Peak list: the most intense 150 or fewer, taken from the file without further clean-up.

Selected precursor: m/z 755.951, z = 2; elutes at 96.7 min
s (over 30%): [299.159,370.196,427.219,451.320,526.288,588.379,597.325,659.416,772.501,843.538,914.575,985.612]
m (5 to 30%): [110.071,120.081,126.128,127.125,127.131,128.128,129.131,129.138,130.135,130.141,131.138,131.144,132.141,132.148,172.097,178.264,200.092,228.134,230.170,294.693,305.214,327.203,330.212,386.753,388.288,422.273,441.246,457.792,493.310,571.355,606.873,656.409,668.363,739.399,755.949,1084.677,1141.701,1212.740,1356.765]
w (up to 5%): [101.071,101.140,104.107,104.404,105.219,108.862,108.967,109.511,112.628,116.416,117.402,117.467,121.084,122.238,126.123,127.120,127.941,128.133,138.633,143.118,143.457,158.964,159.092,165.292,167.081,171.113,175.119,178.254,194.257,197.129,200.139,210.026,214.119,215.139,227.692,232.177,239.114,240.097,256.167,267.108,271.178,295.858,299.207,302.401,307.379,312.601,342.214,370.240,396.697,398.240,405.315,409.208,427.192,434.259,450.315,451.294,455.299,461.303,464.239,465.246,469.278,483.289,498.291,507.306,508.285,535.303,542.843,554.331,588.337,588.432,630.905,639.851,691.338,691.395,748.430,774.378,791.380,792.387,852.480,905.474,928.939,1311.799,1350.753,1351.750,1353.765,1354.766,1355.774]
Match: GVGALAAQALRRTAR
P(correct): 0.90
Also possible: none close
Modifications: none
Formula: C63H115N25O18
Calculated mass: 1509.8852 Da
Explained intensity: 33%
Cleavages seen: 7 of 14
Protein match: Cytochrome c oxidase subunit 5B, mitochondrial (Cox5b, P19536)
Residues: 8-22
Organism: Mus musculus
Residues the ladder does not order: G1-G3, A4-L5, A7-Q8, R11-A14
Assignments:
* 101.071 = immonium Q
* 126.123 = tag reporter
* 126.128 = tag reporter
* 127.120 = tag reporter
* 127.125 = tag reporter
* 127.131 = tag reporter
* 128.128 = tag reporter
* 128.133 = tag reporter
* 129.131 = tag reporter
* 129.138 = tag reporter
* 130.135 = tag reporter
* 130.141 = tag reporter
* 131.138 = tag reporter
* 131.144 = tag reporter
* 132.141 = tag reporter
* 132.148 = tag reporter
* 175.119 = y1+
* 214.119 = b3+
* 398.240 = b5+
* 422.273 = y7++
* 469.278 = b6+
* 659.416 = y5+
* 668.363 = b8+
* 739.399 = b9+
* 755.949 = precursor++
* 772.501 = y6+
* 843.538 = y7+
* 852.480 = b10+

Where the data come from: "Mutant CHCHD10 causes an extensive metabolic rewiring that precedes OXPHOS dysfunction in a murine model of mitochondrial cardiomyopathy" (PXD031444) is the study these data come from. Organism(s): Mus musculus. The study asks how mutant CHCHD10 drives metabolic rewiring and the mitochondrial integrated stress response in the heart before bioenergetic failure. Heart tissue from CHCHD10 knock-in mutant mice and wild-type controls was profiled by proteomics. Conditions of this sample: material: heart. The protease here was trypsin. MS/MS on Orbitrap Fusion Lumos, fragmentation by HCD.